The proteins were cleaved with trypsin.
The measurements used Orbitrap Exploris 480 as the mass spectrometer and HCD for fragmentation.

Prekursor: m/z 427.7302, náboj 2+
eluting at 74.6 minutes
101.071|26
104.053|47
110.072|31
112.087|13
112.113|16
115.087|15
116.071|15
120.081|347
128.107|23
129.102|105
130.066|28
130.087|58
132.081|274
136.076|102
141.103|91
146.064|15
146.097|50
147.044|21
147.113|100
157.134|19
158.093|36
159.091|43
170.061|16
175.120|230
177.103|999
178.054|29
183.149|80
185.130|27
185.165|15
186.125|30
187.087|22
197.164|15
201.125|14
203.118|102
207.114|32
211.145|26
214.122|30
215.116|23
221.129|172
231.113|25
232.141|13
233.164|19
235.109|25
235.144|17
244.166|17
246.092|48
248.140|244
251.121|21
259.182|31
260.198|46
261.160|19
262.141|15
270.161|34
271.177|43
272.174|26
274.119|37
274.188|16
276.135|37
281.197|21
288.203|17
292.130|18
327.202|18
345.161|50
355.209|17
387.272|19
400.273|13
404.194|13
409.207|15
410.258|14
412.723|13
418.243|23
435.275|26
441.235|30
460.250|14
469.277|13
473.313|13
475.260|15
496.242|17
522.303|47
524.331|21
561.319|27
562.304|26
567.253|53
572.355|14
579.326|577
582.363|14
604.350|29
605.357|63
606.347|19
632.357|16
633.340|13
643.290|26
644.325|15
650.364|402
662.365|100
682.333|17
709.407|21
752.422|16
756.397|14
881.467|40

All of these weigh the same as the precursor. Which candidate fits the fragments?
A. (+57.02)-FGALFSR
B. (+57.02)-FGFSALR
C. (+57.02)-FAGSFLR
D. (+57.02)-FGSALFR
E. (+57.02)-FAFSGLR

C, peptide (+57.02)-FAGSFLR. b and y ions matched: 3 for A, 4 for B, 8 for C, 3 for D and 6 for E.

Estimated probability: 0.85
Fragment annotation: 175.120 is y1; 288.203 is y2; 435.275 is y3; 522.303 is y4; 579.326 is y5; 650.364 is y6; 276.135 is b2; 567.253 is b5; 158.093 is y1-NH3; 271.177 is y2-NH3; 418.243 is y3-NH3; 561.319 is y5-H2O; 562.304 is y5-NH3; 632.357 is y6-H2O; 633.340 is y6-NH3; 177.103 is a1; 248.140 is a2; 207.114 is int. SF-CO; 233.164 is int. FL-CO; 235.109 is int. SF; 261.160 is int. FL; 274.119 is int. GSF-H2O; 292.130 is int. GSF; 112.087 is imm R-NH3; 120.081 is imm F